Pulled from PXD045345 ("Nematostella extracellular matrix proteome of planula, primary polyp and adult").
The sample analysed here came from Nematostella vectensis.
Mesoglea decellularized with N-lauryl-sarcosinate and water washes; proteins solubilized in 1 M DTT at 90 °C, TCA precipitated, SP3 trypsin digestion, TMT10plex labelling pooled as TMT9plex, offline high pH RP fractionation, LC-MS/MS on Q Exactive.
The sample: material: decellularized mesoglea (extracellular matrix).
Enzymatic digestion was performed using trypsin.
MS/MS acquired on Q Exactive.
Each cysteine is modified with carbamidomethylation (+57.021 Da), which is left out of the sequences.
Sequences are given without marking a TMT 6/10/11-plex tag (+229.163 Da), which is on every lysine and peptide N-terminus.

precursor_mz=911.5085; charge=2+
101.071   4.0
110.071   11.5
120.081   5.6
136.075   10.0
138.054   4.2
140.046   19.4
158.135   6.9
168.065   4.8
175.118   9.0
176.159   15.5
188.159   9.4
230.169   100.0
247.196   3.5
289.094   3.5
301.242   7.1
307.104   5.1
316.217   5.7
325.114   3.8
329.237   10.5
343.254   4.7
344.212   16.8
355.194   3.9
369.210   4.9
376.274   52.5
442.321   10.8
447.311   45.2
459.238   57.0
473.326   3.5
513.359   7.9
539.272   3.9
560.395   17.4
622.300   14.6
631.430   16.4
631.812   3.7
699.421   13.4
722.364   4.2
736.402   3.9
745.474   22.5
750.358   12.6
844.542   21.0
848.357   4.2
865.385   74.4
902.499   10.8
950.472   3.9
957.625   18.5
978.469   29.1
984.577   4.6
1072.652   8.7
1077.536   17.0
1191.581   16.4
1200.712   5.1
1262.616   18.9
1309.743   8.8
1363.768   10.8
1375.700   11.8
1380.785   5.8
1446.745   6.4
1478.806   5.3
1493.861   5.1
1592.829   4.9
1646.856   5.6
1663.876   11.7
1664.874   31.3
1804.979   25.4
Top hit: NDYQDIVNAIAK
Assignment confidence: very high
Modifications: only the fixed ones; Elemental formula: C75[13C]8H134N18[15N]2O25; Mass error: -0.7 ppm; Share of listed intensity explained: 69%; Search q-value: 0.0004; From protein: Ras-GAP domain-containing protein (NEMVEDRAFT_v1g218988, A7SXE3); Precursor neutral mass: 1821.002 Da; Stretches of unproven order: none
Fragment matches: 376.274 y1; 447.311 y2; 560.395 y3; 631.430 y4; 745.474 y5; 844.542 y6; 957.625 y7; 1072.652 y8; 1200.712 y9; 1363.768 y10; 1478.806 y11; 344.212 b1; 459.238 b2; 622.300 b3; 750.358 b4; 865.385 b5; 978.469 b6; 1077.536 b7; 1191.581 b8; 1262.616 b9; 1375.700 b10; 1446.745 b11; 848.357 b5-NH3; 316.217 a1; 722.364 a4; 950.472 a6; 902.499 p-H2O++; 101.071 immonium Q; 136.075 immonium Y; 230.169 cleaved tag